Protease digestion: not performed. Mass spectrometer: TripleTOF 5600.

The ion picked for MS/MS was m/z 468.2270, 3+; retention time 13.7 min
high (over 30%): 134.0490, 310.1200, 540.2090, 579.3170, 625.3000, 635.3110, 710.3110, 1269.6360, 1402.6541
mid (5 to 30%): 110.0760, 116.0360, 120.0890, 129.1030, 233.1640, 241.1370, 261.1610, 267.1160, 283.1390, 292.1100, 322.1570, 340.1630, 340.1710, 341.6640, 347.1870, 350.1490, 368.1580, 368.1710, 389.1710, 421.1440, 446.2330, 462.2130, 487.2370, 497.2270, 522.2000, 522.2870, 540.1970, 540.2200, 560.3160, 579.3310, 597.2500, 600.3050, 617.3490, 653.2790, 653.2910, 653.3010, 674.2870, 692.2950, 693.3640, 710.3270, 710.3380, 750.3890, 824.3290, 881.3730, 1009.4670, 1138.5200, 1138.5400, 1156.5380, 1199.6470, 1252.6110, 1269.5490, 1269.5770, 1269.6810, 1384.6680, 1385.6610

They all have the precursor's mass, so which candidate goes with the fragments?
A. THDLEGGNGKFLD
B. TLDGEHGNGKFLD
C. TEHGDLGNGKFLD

C, namely TEHGDLGNGKFLD. How many b and y ions match? 12 for A, 12 for B and 14 for C.

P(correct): 99%
Assignments:
116.0360	y1-H2O
340.1630	a3
347.1870	y6^2
350.1490	b3-H2O
368.1580	b3
462.2130	precursor-H2O^3
522.2000	b5-H2O
522.2870	y4
540.2090	b5
579.3170	y5
625.3000	a6
635.3110	b12^2
653.2910	b6
692.2950	b7-H2O
693.3640	y6
710.3110	b7
750.3890	y7
881.3730	b9
1009.4670	b10
1138.5200	b11-H2O
1156.5380	b11
1252.6110	b12-NH3
1269.6360	b12